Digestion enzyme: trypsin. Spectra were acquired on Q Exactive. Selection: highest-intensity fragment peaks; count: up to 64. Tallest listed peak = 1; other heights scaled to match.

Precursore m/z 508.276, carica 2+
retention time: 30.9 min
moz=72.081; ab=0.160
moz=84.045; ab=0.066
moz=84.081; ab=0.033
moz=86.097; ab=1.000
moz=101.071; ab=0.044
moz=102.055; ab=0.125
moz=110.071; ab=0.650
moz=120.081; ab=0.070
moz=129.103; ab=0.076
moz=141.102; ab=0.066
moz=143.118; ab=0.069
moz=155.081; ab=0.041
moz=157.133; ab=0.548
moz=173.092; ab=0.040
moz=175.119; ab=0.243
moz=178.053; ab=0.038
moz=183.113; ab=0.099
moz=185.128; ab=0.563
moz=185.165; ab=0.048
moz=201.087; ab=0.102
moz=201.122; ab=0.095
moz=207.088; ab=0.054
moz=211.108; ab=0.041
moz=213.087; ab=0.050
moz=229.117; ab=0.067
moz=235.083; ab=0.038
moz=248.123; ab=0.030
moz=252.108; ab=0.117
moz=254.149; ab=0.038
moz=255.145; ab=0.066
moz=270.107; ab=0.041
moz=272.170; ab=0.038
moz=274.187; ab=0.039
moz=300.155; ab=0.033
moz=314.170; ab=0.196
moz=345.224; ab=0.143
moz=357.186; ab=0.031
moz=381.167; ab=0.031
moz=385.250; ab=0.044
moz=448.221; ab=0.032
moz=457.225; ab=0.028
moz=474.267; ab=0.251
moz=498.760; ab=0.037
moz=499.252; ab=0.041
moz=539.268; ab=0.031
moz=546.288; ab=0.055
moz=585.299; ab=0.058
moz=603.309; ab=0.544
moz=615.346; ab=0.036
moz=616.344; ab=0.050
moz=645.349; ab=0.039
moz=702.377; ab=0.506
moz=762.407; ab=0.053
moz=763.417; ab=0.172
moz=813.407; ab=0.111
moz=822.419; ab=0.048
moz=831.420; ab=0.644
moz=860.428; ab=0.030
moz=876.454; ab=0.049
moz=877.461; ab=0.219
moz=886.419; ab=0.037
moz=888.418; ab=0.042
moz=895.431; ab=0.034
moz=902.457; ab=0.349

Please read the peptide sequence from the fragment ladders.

The 2+ precursor ion, m/z 508.276, has neutral mass 1014.537 Da.

The y series goes from the C-terminus, and its starting value is water plus a proton (19.018):
y1 175.119: +156.101 = R
y2 274.187: +99.068 = V
y3 345.224: +71.037 = A
y4 474.267: +129.043 = E
y5 603.309: +129.042 = E
y6 702.377: +99.068 = V
y7 831.420: +129.043 = E
y8 902.457: +71.037 = A
From the final y ion to the whole peptide (MH+): 113.09 = L/I

The b ions, taken from the N-terminus, build up from a proton (1.007):
b2 185.128: +184.121 = maybe A + L/I; order not shown
b3 314.170: +129.042 = E

With a calculated mass of 1014.535 Da, LAEVEEAVR is the matched peptide. Caveat: nothing in these steps tells L from I.

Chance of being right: 99%
Peaks accounted for: imm. L/I 86.097, y7 831.420, b2 185.128, a2 157.133, y5 603.309, y6 702.377, y8 902.457, y4 474.267, y1 175.119, b3 314.170, imm. V 72.081, y3 345.224, imm. E 102.055, y7-H2O 813.407, int(AE) 201.087, int(EV-CO) 201.122, int(EV) 229.117, imm. E-H2O 84.045, y5-H2O 585.299, int(EV-H2O) 211.108, int(AE-CO) 173.092, y2 274.187, int(AEV) 300.155